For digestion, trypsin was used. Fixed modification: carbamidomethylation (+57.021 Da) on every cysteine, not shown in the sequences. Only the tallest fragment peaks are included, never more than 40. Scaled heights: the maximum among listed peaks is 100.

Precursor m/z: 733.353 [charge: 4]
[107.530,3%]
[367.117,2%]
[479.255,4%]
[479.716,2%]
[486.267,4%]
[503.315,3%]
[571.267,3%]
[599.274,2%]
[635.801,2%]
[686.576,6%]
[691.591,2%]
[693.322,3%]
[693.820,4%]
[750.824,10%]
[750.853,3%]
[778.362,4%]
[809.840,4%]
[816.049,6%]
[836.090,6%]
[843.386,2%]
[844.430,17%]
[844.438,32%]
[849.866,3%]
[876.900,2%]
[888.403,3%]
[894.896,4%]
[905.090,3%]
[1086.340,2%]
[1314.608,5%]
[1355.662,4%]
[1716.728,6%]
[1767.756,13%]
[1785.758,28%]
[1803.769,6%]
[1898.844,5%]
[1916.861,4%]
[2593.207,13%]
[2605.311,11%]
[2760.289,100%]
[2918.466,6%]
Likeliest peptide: GLPAFGIYGHDVQEADDTSIPEDVKEK (0.60) or something unlisted (0.40)
Interpreted peaks:
  479.255 y8++
  486.267 b5
  503.315 y4
  778.362 b15++
  843.386 y15-H2O++
  844.438 y7
  888.403 y24+++
  1355.662 b13
  1767.756 b17-H2O
  2760.289 y25